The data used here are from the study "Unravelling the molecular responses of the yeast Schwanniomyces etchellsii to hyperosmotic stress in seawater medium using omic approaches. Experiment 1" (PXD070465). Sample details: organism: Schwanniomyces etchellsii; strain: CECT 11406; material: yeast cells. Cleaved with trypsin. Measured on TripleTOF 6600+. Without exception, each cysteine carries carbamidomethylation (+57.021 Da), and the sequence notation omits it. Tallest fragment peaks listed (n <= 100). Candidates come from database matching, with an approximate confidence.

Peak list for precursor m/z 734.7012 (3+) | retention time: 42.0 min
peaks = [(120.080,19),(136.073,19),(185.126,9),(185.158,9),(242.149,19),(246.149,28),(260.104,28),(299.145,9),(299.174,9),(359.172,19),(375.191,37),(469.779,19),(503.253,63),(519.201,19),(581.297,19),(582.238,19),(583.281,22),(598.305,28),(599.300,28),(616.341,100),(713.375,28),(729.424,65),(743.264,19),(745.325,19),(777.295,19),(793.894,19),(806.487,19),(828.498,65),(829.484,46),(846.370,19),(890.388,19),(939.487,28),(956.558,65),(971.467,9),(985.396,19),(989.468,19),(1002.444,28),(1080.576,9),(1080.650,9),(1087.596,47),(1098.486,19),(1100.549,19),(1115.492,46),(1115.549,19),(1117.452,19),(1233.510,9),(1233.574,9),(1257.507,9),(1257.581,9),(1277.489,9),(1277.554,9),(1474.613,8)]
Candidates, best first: {"IQENLDCEIMQVILQEAR": "90%"}
Molecular formula: C92H156N26O32S2
Calculated mass: 2201.0820 Da
Mass error: -0.1 ppm
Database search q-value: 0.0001
Measured neutral mass: 2201.082 Da
Order taken from the database: I1-Q2, E3-I9, Q15-R18
Peak annotations: b2 242.149, internal MQ 260.104, internal MQV 359.172, y8-H2O++ 469.779, y4 503.253, b5-NH3 581.297, y5 616.341, y6 729.424, y13-H2O++ 793.894, y7 828.498, y8 956.558, b8-NH3 985.396, y9 1087.596, b9-NH3 1098.486, b9 1115.492